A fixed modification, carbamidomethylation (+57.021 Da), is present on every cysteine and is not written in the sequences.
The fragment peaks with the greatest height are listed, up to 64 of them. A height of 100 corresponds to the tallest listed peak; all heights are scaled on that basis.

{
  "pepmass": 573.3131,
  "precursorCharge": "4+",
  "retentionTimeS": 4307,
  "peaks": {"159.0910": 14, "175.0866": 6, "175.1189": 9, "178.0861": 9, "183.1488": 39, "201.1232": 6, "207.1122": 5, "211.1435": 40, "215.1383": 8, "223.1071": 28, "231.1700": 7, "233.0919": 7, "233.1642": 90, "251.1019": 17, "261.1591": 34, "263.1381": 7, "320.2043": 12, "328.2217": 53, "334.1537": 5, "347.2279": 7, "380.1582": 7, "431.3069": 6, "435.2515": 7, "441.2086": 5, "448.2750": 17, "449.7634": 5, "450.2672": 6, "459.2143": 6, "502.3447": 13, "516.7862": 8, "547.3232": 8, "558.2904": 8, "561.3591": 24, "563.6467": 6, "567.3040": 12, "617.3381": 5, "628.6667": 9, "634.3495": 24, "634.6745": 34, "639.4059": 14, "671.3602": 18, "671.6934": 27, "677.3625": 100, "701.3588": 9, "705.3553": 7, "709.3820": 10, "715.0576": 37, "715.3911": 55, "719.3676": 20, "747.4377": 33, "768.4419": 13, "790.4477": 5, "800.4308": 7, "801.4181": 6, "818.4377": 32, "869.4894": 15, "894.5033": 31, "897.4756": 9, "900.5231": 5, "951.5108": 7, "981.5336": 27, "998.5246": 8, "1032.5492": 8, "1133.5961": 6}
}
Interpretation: FLENVIRDAVTYTEHAKRK
Probability correct: 99%
Runners-up: n/a
Chemical formula: C102H164N30O30; Calculated monoisotopic mass: 2289.2230 Da; Intensity explained: 42%; Backbone bonds with an ion: 11 of 18; Protein's organism: Homo sapiens; Observed mass: 2289.223 Da; Stretches of unproven order: N4-V10, K17-R18
Explained peaks:
| m/z | ion |
|---|---|
| 677.3625 | y17^3+ |
| 233.1642 | a2 |
| 715.3911 | b18^3+ |
| 715.0576 | y18^3+ |
| 261.1591 | b2 |
| 634.3495 | y16^3+ |
| 869.4894 | y7 |
| 639.4059 | y5 |
| 502.3447 | y4 |
| 768.4419 | y6 |
| 320.2043 | y5^2+ |
| 567.3040 | y9^2+ |
| 701.3588 | y12-17^2+ |
| 1032.5492 | y8 |
| 516.7862 | y8^2+ |
| 558.2904 | y9-18^2+ |
| 435.2515 | y7^2+ |
| 201.1232 | VT internal |
| 1133.5961 | y9 |
| 431.3069 | y3 |

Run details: Taxonomy: Homo sapiens. The sample: material: lung tissue; clinical group: adjacent non-malignant lung tissue; method: nanoLC-MS/MS, Q Exactive Plus, data-dependent, label-free. Tandem mass spectra were obtained by HCD.